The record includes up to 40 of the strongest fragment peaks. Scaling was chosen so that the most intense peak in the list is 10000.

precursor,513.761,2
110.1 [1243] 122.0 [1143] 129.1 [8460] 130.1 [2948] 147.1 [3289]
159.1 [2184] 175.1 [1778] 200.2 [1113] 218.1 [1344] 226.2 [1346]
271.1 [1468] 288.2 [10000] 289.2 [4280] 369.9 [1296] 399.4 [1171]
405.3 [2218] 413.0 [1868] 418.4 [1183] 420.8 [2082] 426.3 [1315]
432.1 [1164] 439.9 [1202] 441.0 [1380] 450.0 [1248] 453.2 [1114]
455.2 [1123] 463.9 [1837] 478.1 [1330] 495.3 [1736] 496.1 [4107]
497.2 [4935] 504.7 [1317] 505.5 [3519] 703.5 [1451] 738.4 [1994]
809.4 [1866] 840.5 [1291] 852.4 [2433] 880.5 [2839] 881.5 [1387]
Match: WHREEAAK
How sure: confident
Not ruled out: none
Modified residues: none
Theoretical neutral mass: 1025.5043 Da
Share of listed intensity explained: 41%
Cleavages seen: 6 of 7
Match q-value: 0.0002
From protein: DUF4460 domain-containing protein (Tb09.160.1280, Q38FQ8)
Residues the ladder does not order: R3-E4
Fragment assignments:
110.1  imm. H
129.1  y1-H2O
147.1  y1
200.2  y2-H2O
218.1  y2
271.1  y3-H2O
369.9  b5++
405.3  b6++
418.4  y4
420.8  y7++
441.0  b7++
504.7  precursor-H2O++
703.5  y6
738.4  b5
809.4  b6
840.5  y7
880.5  b7
881.5  b7 isotope

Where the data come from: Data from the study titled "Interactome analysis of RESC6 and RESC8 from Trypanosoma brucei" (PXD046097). Sample from Trypanosoma brucei. Conditions of this sample: strain: procyclic form 29-13; material: mitochondrial extract; extract: streptavidin pulldown of biotinylated proteins; genotype: RESC6-TurboID, RESC14 RNAi. The sample was digested using trypsin. Spectra were acquired by HCD fragmentation; the instrument was Orbitrap Fusion Lumos. MS2 resolution: low (0.5 m/z tolerance).